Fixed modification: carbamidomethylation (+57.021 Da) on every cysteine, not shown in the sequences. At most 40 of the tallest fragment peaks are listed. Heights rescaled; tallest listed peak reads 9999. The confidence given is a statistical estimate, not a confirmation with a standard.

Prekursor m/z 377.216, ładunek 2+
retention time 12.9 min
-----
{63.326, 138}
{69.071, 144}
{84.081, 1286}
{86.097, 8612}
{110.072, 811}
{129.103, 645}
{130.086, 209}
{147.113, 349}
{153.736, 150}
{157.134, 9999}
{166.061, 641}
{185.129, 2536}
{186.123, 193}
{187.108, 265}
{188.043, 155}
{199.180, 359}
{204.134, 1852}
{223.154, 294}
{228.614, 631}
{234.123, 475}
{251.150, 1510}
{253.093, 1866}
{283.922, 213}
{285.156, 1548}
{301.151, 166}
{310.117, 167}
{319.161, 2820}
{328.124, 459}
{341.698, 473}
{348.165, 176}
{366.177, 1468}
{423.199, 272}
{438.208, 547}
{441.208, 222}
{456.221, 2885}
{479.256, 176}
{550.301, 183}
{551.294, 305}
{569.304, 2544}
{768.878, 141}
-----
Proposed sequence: AIIHDGK - very strong
Monoisotopic mass: 752.4181 Da
Explained intensity: 93%
Cleavages seen: 6 of 6
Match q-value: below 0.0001
Order taken from the database: none
Fragment ions:
m/z 84.081: K-NH3 immonium
m/z 86.097: L/I immonium
m/z 110.072: H immonium
m/z 129.103: y1-H2O
m/z 130.086: y1-NH3
m/z 147.113: y1
m/z 157.134: a2
m/z 185.129: b2
m/z 186.123: y2-H2O
m/z 187.108: y2-NH3
m/z 204.134: y2
m/z 223.154: IH-CO internal
m/z 228.614: y4++
m/z 251.150: IH internal
m/z 253.093: HD internal
m/z 285.156: y5++
m/z 301.151: y3-H2O
m/z 310.117: HDG internal
m/z 319.161: y3
m/z 341.698: y6++
m/z 366.177: IHD internal
m/z 423.199: IHDG internal
m/z 438.208: y4-H2O
m/z 456.221: y4
m/z 550.301: b5
m/z 551.294: y5-H2O
m/z 569.304: y5

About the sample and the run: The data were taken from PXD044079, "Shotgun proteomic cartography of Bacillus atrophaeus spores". The origin of the sample is Bacillus atrophaeus ATCC 9372. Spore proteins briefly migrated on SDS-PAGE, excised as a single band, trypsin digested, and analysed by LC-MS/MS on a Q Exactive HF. Sample details: strain: ATCC 9372; material: spores; extract: SDS-PAGE single band, trypsin digest. Digestion protease: trypsin. Instrument | Q Exactive HF.